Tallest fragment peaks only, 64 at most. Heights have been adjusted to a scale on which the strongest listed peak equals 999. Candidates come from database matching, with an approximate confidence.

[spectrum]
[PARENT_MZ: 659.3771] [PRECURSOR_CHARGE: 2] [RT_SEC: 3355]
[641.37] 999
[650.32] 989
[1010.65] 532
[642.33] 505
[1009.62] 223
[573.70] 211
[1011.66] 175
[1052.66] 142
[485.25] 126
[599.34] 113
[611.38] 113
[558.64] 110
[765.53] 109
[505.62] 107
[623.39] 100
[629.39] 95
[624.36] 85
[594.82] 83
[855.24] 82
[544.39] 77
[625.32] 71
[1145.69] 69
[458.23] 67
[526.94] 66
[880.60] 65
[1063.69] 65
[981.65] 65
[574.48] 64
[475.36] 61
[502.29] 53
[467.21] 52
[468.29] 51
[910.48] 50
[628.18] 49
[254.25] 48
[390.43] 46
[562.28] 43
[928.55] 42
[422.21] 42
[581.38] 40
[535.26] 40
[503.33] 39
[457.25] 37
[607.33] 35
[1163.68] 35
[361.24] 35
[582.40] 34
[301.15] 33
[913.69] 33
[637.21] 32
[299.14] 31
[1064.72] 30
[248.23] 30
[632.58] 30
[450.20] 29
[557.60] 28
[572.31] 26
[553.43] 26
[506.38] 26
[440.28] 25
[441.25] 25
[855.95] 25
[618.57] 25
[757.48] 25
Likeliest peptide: EK[Label:13C(6)15N(2)]ATDFIDK[Label:13C(6)15N(2)]VK[Label:13C(6)15N(2)] [very high]
Modifications: a heavy SILAC label on K2, a heavy SILAC label on K9 and a heavy SILAC label on K11
Elemental formula: C40[13C]18H96N8[15N]6O19
Bond coverage: 10 of 10
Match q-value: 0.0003
Source protein: UPF0337 protein SAV0840 (SAV0840, Q99VG5)
Position in protein: 49-59
Protein's organism: Staphylococcus aureus
Precursor neutral mass: 1316.740 Da
Order not fixed by the main ion series: none
Fragment assignments:
650.32	precursor-H2O 2+
1052.66	y9
765.53	y6
505.62	y4
594.82	y10 2+
1145.69	b10-H2O
880.60	y7
981.65	y8
910.48	b8-H2O
254.25	y2
390.43	y3
928.55	b8
535.26	b5-H2O
1163.68	b10
248.23	b2-H2O
553.43	b5
618.57	y5

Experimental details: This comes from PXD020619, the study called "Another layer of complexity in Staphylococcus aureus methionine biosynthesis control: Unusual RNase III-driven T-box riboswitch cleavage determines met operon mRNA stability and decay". The sample originates from Staphylococcus aureus subsp. aureus str. Newman. The proteins had been digested by trypsin. Ion dissociation was performed by CID. Fragment masses are of low resolution, good to about 0.5 m/z.